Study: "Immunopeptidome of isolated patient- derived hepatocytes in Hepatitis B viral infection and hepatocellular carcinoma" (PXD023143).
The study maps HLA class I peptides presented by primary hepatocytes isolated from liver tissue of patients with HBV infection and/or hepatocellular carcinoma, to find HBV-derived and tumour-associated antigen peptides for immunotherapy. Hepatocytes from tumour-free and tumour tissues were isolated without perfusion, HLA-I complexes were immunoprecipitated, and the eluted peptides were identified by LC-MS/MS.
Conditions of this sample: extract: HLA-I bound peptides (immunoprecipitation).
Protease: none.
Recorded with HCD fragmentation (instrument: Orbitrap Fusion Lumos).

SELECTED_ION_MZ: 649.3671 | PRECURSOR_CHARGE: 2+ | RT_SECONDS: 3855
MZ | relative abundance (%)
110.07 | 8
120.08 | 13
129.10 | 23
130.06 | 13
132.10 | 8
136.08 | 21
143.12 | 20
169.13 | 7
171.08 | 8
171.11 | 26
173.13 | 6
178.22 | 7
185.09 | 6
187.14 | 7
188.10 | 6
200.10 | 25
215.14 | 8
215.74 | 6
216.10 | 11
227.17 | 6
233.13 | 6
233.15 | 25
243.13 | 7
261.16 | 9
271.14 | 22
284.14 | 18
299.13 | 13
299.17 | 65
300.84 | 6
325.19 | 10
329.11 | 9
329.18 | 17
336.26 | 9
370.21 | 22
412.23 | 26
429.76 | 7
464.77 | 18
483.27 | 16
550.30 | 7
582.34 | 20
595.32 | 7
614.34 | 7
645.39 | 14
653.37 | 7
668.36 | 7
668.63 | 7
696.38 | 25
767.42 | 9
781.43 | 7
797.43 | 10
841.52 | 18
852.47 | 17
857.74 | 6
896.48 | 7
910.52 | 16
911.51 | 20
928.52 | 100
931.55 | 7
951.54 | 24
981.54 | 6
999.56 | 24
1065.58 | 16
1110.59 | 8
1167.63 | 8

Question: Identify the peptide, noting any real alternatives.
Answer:
#1 VAQAPWKAVNTL - 0.99

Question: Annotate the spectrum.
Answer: 132.10: y1 | 143.12: a2 | 171.11: b2 | 188.10: internal-NT-28 | 200.10: internal-AQ | 215.14: y2-18 | 216.10: internal-NT | 233.15: y2 | 271.14: internal-AQA | 284.14: internal-PW | 299.17: b3 | 329.18: y3-18 | 370.21: b4 | 412.23: internal-PWK | 464.77: y8(2+) | 483.27: internal-APWK | 582.34: internal-PWKAV | 645.39: y6 | 696.38: internal-PWKAVN | 852.47: b8 | 910.52: y8-18 | 911.51: y8-17 | 928.52: y8 | 951.54: b9 | 981.54: y9-18 | 999.56: y9 | 1065.58: b10 | 1110.59: y10-17

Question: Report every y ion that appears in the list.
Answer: y1, y2, y6, y8 and y9.

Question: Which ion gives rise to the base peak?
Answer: The peak at m/z 928.52 is the ion y8, which here means the last 8 residues (PWKAVNTL), charge 1+.

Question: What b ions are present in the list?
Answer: b2, b3, b4, b8, b9 and b10.

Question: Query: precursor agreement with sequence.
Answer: By calculation the m/z is 649.3668, which means an error of +0.5 ppm.